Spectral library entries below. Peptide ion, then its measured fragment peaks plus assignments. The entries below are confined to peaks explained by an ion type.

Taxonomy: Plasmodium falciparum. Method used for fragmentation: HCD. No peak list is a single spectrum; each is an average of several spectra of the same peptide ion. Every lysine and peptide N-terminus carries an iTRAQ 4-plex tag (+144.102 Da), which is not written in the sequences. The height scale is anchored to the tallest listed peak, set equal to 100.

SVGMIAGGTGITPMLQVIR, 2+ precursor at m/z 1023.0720
145.1082(11) (tag ion)
175.1189(9) (y1)
204.1453(5) (a1)
228.1338(2) (QV internal)
229.1005(3) (PM internal)
232.1407(14) (b1)
242.1497(2) (LQ internal)
288.2026(3) (y2)
303.2147(5) (a2)
331.2099(10) (b2)
342.1835(2) (PML internal)
370.2202(2) (b3-H2O)
387.2704(4) (y3)
388.2315(67) (b3)
470.2423(4) (PMLQ internal)
491.2770(49) (a4)
515.3304(5) (y4)
519.2719(100) (b4)
569.3127(3) (PMLQV internal)
604.3614(13) (a5)
628.4146(4) (y5)
632.3559(50) (b5)
703.3936(25) (b6)
760.4127(7) (b7)
817.4361(6) (b8)
839.4795(3) (y7-NH3)
856.5088(20) (y7)
918.4863(3) (b9)
957.5637(11) (y8)
975.5058(4) (b10)
1014.0678(3) (precursor-H2O^2)
1014.5681(5) (precursor-NH3^2)
1070.6331(3) (y9)
1088.5909(3) (b11)
1127.6622(7) (y10)
1228.7120(4) (y11)
1285.7349(6) (y12)
1342.7476(15) (y13)
1413.7871(19) (y14)
1526.8798(5) (y15)
Assignment confidence: 0.99